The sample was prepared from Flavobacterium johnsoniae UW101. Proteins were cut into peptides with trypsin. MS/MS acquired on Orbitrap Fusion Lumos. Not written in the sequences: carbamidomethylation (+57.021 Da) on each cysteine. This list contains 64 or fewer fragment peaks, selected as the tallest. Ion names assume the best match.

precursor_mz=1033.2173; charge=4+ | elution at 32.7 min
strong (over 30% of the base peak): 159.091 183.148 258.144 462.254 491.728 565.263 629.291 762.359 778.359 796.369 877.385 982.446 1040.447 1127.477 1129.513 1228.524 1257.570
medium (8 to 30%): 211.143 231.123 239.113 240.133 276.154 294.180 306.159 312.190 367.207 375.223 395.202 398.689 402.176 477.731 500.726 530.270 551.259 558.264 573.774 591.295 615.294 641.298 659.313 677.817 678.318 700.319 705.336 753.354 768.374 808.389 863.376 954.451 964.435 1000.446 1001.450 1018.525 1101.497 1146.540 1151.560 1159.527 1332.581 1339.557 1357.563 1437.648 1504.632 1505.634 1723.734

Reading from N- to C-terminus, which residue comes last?
Lysine [K].

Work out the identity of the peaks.
immonium W: 159.091
int. PL-CO: 183.148
int. PL: 211.143
int. TH: 239.113
b3-H2O: 240.133
b3: 258.144
y2: 276.154
int. PLT-H2O: 294.180
int. PLT: 312.190
a4: 367.207
y3: 375.223
b4: 395.202
b7^2+: 398.689
int. THY: 402.176
y4: 462.254
b8^2+: 491.728
a5: 530.270
b5: 558.264
b9^2+: 565.263
y5: 591.295
b10^2+: 629.291
b6-H2O: 641.298
b6: 659.313
b11^2+: 677.817
b11^2+ M+1: 678.318
y6: 705.336
y7: 762.359
a7: 768.374
b7-H2O: 778.359
b7: 796.369
y8: 877.385
a8: 954.451
b8-H2O: 964.435
b8: 982.446
y9: 1040.447
y10: 1127.477
b9: 1129.513
y11: 1228.524
b10: 1257.570
y12-H2O: 1339.557
y12: 1357.563
y13: 1504.632
y13 M+1: 1505.634

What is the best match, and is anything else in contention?
GVTHYTHWFQPLTGTTAEKHDAFFETSYDGNESVEK
Estimated confidence: 99%

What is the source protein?
Glutamine synthetase, catalytic region (Fjoh_2345, A5FHE2), residues 82 to 117.

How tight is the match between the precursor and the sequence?
Using the theoretical m/z of 1033.2264, one obtains an error of -8.8 ppm.

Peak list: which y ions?
y2, y3, y4, y5, y6, y7, y8, y9, y10, y11, y12 and y13.